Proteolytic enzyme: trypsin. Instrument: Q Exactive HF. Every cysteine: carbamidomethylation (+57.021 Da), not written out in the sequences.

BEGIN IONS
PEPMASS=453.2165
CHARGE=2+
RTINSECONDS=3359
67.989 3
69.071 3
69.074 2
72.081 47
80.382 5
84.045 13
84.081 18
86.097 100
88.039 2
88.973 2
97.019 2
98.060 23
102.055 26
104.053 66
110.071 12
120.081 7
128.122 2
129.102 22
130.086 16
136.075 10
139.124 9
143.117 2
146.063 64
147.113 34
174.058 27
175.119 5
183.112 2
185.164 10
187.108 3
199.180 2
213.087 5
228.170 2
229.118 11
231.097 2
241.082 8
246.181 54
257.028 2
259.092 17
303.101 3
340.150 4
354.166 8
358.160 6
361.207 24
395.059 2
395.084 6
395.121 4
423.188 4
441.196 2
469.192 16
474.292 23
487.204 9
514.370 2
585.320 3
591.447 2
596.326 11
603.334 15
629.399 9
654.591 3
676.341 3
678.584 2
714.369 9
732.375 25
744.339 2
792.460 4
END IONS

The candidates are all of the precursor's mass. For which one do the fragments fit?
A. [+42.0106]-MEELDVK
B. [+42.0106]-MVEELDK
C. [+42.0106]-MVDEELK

A, namely [+42.0106]-MEELDVK. For the b and y ions, the match counts are 8 for A, 3 for B and 3 for C.

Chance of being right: 0.99
Fragment ions: 72.081 imm(V), 84.045 imm(E-H2O), 84.081 imm(K-NH3), 86.097 imm(L/I), 88.039 imm(D), 102.055 imm(E), 104.053 imm(M), 129.102 y1-H2O, 130.086 y1-NH3, 146.063 a1, 147.113 y1, 174.058 b1, 228.170 y2-H2O, 229.118 int LD, 231.097 int EE-CO, 241.082 int EE-H2O, 246.181 y2, 259.092 int EE, 303.101 b2, 340.150 int ELD-H2O, 358.160 int ELD, 361.207 y3, 474.292 y4, 487.204 int EELD, 585.320 y5-H2O, 603.334 y5, 714.369 y6-H2O, 732.375 y6